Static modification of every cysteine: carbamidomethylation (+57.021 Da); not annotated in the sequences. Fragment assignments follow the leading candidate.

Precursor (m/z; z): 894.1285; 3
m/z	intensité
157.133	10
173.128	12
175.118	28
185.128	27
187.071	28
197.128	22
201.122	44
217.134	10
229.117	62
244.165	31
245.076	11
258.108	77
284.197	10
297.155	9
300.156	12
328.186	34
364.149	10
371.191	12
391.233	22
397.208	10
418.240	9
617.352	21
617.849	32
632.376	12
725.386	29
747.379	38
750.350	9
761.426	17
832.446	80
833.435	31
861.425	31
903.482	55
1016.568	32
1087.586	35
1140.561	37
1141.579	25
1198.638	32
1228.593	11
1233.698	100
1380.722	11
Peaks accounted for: y6 = 725.386; y12 = 1233.698; y12++ = 617.352; b2 +AD = 187.071; b3 +A = 258.108; b4 +L = 371.191; int. AVI = 284.197; int. PAGA = 297.155; int. DAL = 300.156; int. TFD = 364.149; int. DLPA = 397.208; y12++ M+1 = 617.849
Assignment: ADALADEIATTFDLPAGAVIHQEALK (prob. 0.60) or anything else (prob. 0.40)
Neutral mass: 2679.364 Da

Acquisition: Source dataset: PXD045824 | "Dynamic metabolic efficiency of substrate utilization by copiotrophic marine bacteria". The study covers Alteromonas macleodii and Ruegeria pomeroyi DSS-3. Sample details: strain: DSS-3; material: cells; medium: acetate. The sample was digested using trypsin. The peptides were measured on Orbitrap Fusion.